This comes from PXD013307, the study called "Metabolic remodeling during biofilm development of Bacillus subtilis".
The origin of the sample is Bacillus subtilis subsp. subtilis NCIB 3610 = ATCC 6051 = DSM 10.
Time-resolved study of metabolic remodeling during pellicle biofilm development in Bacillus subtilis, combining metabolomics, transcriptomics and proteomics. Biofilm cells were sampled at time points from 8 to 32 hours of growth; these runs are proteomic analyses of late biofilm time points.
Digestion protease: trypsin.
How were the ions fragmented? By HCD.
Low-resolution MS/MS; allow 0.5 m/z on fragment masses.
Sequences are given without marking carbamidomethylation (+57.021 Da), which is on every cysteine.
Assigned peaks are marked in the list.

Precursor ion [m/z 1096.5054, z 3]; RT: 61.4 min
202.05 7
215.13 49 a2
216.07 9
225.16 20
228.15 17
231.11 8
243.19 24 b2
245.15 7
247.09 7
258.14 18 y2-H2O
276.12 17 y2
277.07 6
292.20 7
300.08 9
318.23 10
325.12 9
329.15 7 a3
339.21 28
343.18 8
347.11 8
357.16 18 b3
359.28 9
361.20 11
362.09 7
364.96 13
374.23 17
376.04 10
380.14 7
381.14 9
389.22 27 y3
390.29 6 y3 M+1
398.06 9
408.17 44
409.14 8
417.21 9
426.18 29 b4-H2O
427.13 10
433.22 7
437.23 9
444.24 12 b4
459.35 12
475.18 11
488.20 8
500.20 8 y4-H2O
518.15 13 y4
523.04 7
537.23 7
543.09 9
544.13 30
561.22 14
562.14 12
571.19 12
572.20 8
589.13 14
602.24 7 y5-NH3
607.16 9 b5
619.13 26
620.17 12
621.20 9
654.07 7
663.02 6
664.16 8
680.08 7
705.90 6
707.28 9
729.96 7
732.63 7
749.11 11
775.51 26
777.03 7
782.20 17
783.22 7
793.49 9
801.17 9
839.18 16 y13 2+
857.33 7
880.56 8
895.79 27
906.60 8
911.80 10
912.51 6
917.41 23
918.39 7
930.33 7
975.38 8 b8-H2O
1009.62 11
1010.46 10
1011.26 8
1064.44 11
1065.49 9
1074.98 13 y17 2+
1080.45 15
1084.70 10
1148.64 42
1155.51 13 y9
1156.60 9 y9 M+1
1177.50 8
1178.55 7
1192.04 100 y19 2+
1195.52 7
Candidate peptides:
1) ELNSYWLSFENDIRSDYPFEYTEIEK (99%)
Modified residues: none; Molecular formula: C151H211N33O50; Intensity explained: 31%; Backbone bonds with an ion: 11 of 25; Protein match: Iron uptake system component EfeM (efeM, P39596); Protein positions: 75-100; Organism: Bacillus subtilis; Neutral mass: 3286.494 Da; Order taken from the database: E1-L2, W6-L7, S8-F9, E10-I13, R14-Y17, P18-T22, E25-K26